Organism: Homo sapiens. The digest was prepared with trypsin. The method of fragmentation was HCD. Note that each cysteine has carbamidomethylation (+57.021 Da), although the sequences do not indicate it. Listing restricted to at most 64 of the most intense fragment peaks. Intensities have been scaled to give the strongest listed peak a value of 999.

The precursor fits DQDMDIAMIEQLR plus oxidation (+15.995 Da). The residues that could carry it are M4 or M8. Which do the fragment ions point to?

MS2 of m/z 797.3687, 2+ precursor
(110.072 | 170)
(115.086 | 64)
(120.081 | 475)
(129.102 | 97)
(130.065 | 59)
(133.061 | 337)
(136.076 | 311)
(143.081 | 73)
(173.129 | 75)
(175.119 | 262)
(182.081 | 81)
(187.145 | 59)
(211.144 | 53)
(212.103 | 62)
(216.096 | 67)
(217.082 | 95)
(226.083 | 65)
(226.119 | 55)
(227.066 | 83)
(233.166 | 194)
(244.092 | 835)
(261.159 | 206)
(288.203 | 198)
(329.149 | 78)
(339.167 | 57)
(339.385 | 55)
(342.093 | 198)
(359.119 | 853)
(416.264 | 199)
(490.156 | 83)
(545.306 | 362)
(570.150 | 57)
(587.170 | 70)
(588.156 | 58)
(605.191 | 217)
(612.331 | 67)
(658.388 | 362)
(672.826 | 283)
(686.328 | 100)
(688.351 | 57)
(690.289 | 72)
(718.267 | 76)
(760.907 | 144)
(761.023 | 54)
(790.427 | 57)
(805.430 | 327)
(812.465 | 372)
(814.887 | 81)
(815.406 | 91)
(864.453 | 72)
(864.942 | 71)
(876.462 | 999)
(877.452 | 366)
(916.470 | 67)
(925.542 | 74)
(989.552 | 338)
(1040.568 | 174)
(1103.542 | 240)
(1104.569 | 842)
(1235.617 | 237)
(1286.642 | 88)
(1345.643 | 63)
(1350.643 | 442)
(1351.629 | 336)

M8 is the site: DQDMDIAM(+15.99)IEQLR. It is M8, and not M4, that fits y7+ at 876.462, y8+ at 989.552 and y9+ at 1104.569.

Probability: 99%
Matched peaks: y1+ = 175.12; a2+ = 216.10; b2-H2O+ = 226.08; b2-NH3+ = 227.07; b2+ = 244.09; y2+ = 288.20; b3-NH3+ = 342.09; b3+ = 359.12; y3+ = 416.26; b4+ = 490.16; y4+ = 545.31; b5-H2O+ = 587.17; b5-NH3+ = 588.16; b5+ = 605.19; y5+ = 658.39; b6+ = 718.27; y6+ = 805.43; y7-CH4SO+ = 812.47; y7+ = 876.46; y8-CH4SO+ = 925.54; y8+ = 989.55; y9-CH4SO+ = 1040.57; y9+ = 1104.57; y10+ = 1235.62; y11-CH4SO+ = 1286.64; y11+ = 1350.64